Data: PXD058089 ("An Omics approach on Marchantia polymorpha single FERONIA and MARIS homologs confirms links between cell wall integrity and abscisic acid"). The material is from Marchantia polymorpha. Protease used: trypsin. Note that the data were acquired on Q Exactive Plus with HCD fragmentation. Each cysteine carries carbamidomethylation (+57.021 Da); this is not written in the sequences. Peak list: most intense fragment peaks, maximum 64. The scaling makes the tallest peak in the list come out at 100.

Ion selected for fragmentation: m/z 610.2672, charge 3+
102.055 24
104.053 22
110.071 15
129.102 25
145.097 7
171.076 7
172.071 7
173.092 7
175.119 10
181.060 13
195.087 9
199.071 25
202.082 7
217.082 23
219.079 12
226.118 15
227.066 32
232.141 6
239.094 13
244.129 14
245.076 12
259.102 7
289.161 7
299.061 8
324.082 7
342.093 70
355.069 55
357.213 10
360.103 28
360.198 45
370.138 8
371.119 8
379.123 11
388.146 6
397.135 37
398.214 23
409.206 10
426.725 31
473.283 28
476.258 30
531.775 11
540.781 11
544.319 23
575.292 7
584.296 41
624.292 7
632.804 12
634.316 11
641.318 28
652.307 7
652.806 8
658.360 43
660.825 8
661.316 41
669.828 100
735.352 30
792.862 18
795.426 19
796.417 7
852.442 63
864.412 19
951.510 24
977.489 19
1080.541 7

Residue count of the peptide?
Length: 18 residues.

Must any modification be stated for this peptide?
None.

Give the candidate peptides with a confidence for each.
EDDMGNSEVGHNALGAGR (secure)

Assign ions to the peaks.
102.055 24 a1
104.053 22 immonium M
110.071 15 immonium H
129.102 25 unassigned
145.097 7 unassigned
171.076 7 unassigned
172.071 7 int(GN)
173.092 7 unassigned
175.119 10 y1
181.060 13 unassigned
195.087 9 int(GH)
199.071 25 unassigned
202.082 7 int(NS)
217.082 23 a2
219.079 12 unassigned
226.118 15 unassigned
227.066 32 b2-H2O
232.141 6 y2
239.094 13 unassigned
244.129 14 unassigned
245.076 12 b2
259.102 7 int(GNS)
289.161 7 unassigned
299.061 8 unassigned
324.082 7 unassigned
342.093 70 b3-H2O
355.069 55 unassigned
357.213 10 unassigned
360.103 28 b3
360.198 45 y4
370.138 8 unassigned
371.119 8 unassigned
379.123 11 unassigned
388.146 6 int(GNSE)
397.135 37 unassigned
398.214 23 y8++
409.206 10 unassigned
426.725 31 y9++
473.283 28 y5
476.258 30 y10++
531.775 11 y11-H2O++
540.781 11 y11++
544.319 23 y6
575.292 7 y12-H2O++
584.296 41 y12++
624.292 7 unassigned
632.804 12 y13-NH3++
634.316 11 unassigned
641.318 28 y13++
652.307 7 unassigned
652.806 8 unassigned
658.360 43 y7
660.825 8 y14-H2O++
661.316 41 y14-NH3++
669.828 100 y14++
735.352 30 y15++
792.862 18 y16++
795.426 19 y8
796.417 7 unassigned
852.442 63 y9
864.412 19 unassigned
951.510 24 y10
977.489 19 unassigned
1080.541 7 unassigned
Looks chimeric with: DKIETPDQFK (2+, m/z 610.81): 244.129 b2, 357.213 b3, 634.316 y5, 864.412 y7, 977.489 y8